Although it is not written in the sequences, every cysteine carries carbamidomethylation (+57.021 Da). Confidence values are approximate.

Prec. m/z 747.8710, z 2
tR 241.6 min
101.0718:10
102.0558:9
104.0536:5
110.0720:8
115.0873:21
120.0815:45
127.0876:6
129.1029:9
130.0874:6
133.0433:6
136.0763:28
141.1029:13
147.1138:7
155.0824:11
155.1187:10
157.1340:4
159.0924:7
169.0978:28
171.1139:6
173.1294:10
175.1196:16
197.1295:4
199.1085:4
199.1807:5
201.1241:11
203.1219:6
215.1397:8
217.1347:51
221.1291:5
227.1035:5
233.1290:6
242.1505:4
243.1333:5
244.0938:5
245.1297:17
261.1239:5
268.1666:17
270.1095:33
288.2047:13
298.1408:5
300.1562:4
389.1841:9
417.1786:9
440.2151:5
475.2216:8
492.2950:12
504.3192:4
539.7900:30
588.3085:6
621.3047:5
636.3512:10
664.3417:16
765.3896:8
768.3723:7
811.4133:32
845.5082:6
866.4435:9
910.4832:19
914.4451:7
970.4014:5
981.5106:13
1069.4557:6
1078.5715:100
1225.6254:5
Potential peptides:
1. GDPFPAVFGDFLGR - confident, 99%
Mods: none; Intensity explained: 58%; Protein match: Filamin-C (FLNC, Q14315); Location: 2215-2228; Species: Homo sapiens; Observed mass: 1493.727 Da
Annotation:
175.12: y1
492.30: y4
664.34: y6
811.41: y7
910.48: y8
981.51: y9
1078.57: y10
539.79: y10^2
270.11: b3
417.18: b4
389.18: a4
141.10: internal-PA-CO
169.10: internal-PA
171.11: internal-AV
217.13: internal-PF-CO
245.13: internal-PF
268.17: internal-PAV
120.08: imm(F)

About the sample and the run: Source organism: Homo sapiens. Frag. method: HCD.